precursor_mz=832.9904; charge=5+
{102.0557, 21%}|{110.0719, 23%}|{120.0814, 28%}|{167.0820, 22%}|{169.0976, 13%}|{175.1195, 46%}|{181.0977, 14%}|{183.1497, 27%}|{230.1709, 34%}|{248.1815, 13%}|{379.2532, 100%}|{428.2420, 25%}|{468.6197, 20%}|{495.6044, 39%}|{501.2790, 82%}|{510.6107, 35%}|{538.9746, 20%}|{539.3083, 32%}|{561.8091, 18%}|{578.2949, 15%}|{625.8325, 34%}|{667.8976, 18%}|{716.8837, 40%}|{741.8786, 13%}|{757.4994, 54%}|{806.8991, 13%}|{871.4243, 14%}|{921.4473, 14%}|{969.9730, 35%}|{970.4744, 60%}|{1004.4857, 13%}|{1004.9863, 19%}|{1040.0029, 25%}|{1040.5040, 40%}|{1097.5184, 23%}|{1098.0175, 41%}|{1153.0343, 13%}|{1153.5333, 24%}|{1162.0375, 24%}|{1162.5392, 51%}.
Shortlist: {"[TMT6plex]-SK[TMT6plex]T[Phospho]PPSNLS[Phospho]PIEDAS[Phospho]PTEELRQAAEMEELHR": 0.55, "[TMT6plex]-S[Phospho]K[TMT6plex]TPPSNLS[Phospho]PIEDAS[Phospho]PTEELRQAAEMEELHR": 0.30}
Protein match: Protein bassoon (Bsn, O88737) | Protein positions: 1100-1130 | Species: Mus musculus
Assignments, taking the likeliest candidate: 175.1195 = y1 | 741.8786 = y12++ | 921.4473 = y15++ | 969.9730 = y16++ | 428.2420 = b3++ | 625.8325 = b7++ | 1004.4857 = y17-H3PO4++ | 1040.0029 = y18-H3PO4++ | 1097.5184 = y19-H3PO4++ | 757.4994 = b3-H3PO4 | 379.2532 = b3-H3PO4++ | 716.8837 = b9-H3PO4++ | 102.0557 = E immonium | 110.0719 = H immonium | 230.1709 = whole tag | 970.4744 = y16++ isotope | 1004.9863 = y17-H3PO4++ isotope | 1040.5040 = y18-H3PO4++ isotope | 1098.0175 = y19-H3PO4++ isotope

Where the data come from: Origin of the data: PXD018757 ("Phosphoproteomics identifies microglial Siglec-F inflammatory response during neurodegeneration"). Species sampled: Mus musculus. The sample: method: TMT labelled, phosphopeptide enrichment, LC-MS/MS. The peptides come from proteins digested with trypsin. The data were collected using HCD fragmentation.